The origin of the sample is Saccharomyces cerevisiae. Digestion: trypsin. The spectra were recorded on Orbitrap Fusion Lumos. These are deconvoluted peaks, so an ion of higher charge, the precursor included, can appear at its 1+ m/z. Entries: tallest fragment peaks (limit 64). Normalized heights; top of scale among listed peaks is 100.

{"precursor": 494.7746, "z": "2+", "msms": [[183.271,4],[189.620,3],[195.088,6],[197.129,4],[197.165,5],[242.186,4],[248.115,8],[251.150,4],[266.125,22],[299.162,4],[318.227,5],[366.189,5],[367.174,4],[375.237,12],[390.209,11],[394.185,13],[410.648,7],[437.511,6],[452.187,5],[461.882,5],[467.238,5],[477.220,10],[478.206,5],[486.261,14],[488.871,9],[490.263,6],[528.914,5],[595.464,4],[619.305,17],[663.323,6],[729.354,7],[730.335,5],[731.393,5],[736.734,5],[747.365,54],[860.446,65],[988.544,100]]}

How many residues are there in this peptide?
8 residues.

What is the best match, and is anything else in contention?
#1 KLQEDLSR (prob. 99%)

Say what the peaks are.
242.186: b2
375.237: y3
486.261: precursor-NH3++
490.263: y4
619.305: y5
729.354: y6-H2O
730.335: y6-NH3
747.365: y6
860.446: y7
988.544: precursor

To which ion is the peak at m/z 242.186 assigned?
The annotation at m/z 242.186 is b2, which stands for the first 2 residues (KL), charge 1+.

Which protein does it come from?
DNA replication licensing factor MCM4 (MCM4, P30665), residues 860 to 867.

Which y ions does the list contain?
y3, y4, y5, y6 and y7.

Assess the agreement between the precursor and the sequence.
A theoretical m/z of 494.7747 puts the error at -0.3 ppm.